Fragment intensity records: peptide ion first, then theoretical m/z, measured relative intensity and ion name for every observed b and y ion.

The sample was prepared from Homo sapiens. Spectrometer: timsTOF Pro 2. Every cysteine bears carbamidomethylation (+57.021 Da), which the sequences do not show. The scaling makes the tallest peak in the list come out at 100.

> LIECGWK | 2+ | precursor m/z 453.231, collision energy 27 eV
333.19,41 y2
390.21,29 y3
550.24,18 y4
573.27,20 b5
679.29,100 y5
792.37,68 y6

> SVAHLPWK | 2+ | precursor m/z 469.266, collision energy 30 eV
333.19,31 y2
395.20,57 b4
430.24,100 y3
508.29,46 b5
543.33,67 y4
680.39,29 y5
751.42,32 y6

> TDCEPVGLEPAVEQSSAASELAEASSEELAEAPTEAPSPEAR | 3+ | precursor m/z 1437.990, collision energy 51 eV
472.25,55 y4
506.16,65 b4
559.28,37 y5
656.34,43 y6
702.28,69 b6
719.86,100 y14++
727.37,65 y7
759.30,28 b7
856.42,57 y8
872.38,95 b8
1001.42,65 b9
1054.52,99 y10
1125.55,22 y11
1254.60,5 y12
1268.58,44 b12
1438.72,43 y14
1458.17,32 y29++

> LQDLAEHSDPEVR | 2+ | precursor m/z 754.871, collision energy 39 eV
274.19,22 y2
357.18,22 b3
470.26,45 b4
500.28,100 y4
541.30,8 b5
670.34,38 b6
702.34,32 y6
807.40,21 b7
839.40,22 y7
894.43,4 b8
968.44,21 y8
1009.46,28 b9
1039.48,15 y9
1267.59,27 y11

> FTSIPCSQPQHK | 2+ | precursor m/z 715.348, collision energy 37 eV
284.17,56 y2
509.28,41 y4
706.32,100 b6
724.37,95 y6
884.40,76 y7
981.46,55 y8
1181.57,24 y10
1282.62,39 y11

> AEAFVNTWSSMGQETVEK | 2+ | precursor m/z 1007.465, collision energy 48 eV
272.12,71 b3
276.16,66 y2
375.22,76 y3
419.19,82 b4
476.27,43 y4
518.26,54 b5
605.31,44 y5
632.30,55 b6
733.35,100 b7
733.37,75 y6
790.39,80 y7
919.43,39 b8
921.43,76 y8
1006.46,31 b9
1008.47,93 y9
1095.50,40 y10
1281.56,49 b12
1281.58,29 y11
1382.63,32 y12
1496.67,54 y13

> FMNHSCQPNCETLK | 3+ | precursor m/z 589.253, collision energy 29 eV
431.21,68 y7++
490.29,37 y4
530.22,100 b4
650.32,77 y5
744.32,60 y12++
810.32,96 b13++
861.41,67 y7
905.34,62 b7
989.47,57 y8
1236.53,52 y10

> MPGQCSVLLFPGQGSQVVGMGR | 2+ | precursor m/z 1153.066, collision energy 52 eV
414.18,83 b4
420.20,81 y4
519.27,100 y5
661.24,69 b6
760.31,80 b7
833.43,95 y8
873.40,32 b8
890.45,61 y9
986.48,73 b9
1133.55,60 b10
1172.58,93 y12
1319.65,44 y13

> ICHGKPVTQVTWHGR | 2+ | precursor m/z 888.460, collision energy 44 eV
411.18,100 b3
596.30,95 b5
693.35,70 b6
984.50,25 y8
1021.52,43 b9
1120.59,40 b10
1180.62,25 y10

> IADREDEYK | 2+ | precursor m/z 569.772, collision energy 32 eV
439.22,23 y3
456.26,26 b4
585.30,35 b5
683.29,22 y5
700.33,32 b6
829.37,100 b7
992.43,22 b8
1025.45,19 y8

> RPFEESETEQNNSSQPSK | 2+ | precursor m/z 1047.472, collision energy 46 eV
331.20,86 y3
530.27,57 b4
633.32,100 y6
1105.48,81 b9
1233.54,75 b10

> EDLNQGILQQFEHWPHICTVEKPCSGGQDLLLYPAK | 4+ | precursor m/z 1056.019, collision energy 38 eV
478.27,75 y4
600.26,71 b5
759.88,100 y14++
817.52,47 y7
1068.53,67 y19++
1174.65,53 y11